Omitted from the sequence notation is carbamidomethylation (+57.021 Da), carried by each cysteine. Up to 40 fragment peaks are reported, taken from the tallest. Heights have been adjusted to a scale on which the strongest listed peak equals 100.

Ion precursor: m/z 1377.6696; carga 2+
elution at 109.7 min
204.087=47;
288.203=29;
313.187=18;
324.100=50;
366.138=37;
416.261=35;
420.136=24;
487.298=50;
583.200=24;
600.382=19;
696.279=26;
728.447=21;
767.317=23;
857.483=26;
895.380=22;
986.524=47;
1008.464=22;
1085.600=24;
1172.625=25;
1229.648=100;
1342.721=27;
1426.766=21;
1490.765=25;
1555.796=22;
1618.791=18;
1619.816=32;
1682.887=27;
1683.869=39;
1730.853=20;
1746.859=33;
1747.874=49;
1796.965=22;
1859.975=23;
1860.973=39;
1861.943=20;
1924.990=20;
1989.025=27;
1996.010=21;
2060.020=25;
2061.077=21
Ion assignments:
288.203,y2 +LR
416.261,y3 +Q
487.298,y4 +A
600.382,y5 +L
728.447,y6 +Q
857.483,y7 +E
986.524,y8 +E
1085.600,y9 +V
1172.625,y10 +S
1229.648,y11 +G
1342.721,y12 +I
1746.859,y15 +QEM(ox)
324.100,b2 +YC
583.200,b4 +MQ
696.279,b5 +L
767.317,b6 +A
895.380,b7 +Q
1008.464,b8 +I
313.187,internal QLA
420.136,internal CMQ
1747.874,y15 isotope
Best hit: YCMQLAQIQEM(ox)IGSVEEQLAQLR
Confidence in the match: 99%
Modifications: oxidation on M11
Theoretical neutral mass: 2753.3187 Da
Mass error: +2.2 ppm
Protein match: Keratin, type I cytoskeletal 14 (KRT14, P02533)
Residues whose order the peaks leave open: Y1-C2, M3-Q4, Q9-M11, L22-R23

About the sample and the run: Biological source: Homo sapiens. Human fingertip amputations were treated with a silicone finger cap with a reservoir from which wound fluid was collected at regular intervals during regeneration. Wound fluid proteomes were profiled by gel-based LC-MS/MS to characterize four clinically defined regeneration phases (coagulation, hypergranulation, proliferation, epithelialization). Each wound fluid sample was separated on a gel and cut into several regions that were measured separately. Sample details: material: wound fluid; clinical group: fingertip amputation wound; treatment: silicone finger cap. The proteins had been digested by trypsin. The experiment used Q Exactive HF as its mass spectrometer.